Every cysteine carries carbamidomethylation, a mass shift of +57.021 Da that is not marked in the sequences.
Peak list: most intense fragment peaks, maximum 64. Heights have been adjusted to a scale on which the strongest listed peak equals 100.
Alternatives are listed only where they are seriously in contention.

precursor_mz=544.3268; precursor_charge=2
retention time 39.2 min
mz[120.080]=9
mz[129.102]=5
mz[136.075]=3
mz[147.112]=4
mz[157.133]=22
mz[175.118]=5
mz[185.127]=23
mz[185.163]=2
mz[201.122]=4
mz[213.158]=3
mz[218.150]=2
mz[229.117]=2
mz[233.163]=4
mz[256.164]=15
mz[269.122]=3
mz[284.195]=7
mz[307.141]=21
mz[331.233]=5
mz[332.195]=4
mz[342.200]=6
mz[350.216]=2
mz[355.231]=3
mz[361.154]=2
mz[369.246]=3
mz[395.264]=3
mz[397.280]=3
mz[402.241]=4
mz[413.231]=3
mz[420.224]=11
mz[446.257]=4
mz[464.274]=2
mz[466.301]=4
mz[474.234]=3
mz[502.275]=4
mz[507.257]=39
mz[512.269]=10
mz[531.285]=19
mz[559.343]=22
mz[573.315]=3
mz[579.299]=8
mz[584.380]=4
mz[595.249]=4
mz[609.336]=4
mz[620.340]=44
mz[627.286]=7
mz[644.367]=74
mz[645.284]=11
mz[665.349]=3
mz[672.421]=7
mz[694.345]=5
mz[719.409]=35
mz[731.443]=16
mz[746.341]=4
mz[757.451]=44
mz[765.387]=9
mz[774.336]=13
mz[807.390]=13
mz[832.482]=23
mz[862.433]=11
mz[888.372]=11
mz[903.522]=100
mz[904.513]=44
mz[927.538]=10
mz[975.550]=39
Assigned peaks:
y1-H2O 129.102
y1 147.112
a2 157.133
b2 185.127
internal LV-CO 185.163
internal IS 201.122
internal LV 213.158
b3 256.164
internal ALV 284.195
y2 307.141
internal SLC 361.154
b4 369.246
internal IALV 397.280
y3 420.224
internal ISLC 474.234
y4 507.257
y5 620.340
y6 719.409
y8 903.522
Peptide call: AIALVISLCK [very strong, 99%]
Mods: only the fixed ones
Calculated monoisotopic mass: 1086.6471 Da
Error: -7.4 ppm
Matched intensity: 41%
Protein: Peptidase M24 domain-containing protein (PPAR00522_LOCUS16240, A0A7S0V915)
Protein positions: 34-43
Further peaks fit a co-eluting peptide: IAFILEQVR/2 at m/z 544.82, with y1 175.118, b3 332.195, y3 402.241, y4 531.285, y5 644.367, y6 757.451, y7 904.513, y8 975.550

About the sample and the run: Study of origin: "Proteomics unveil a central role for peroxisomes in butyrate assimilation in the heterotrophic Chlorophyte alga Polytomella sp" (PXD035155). Species sampled: Polytomella sp. SAG 198.80. Sample details: strain: SAG 198.80; material: cells; medium: HAP medium with acetate (1 gC/L); time: exponential growth phase. enzyme=trypsin. Instrument for these spectra: Q Exactive HF.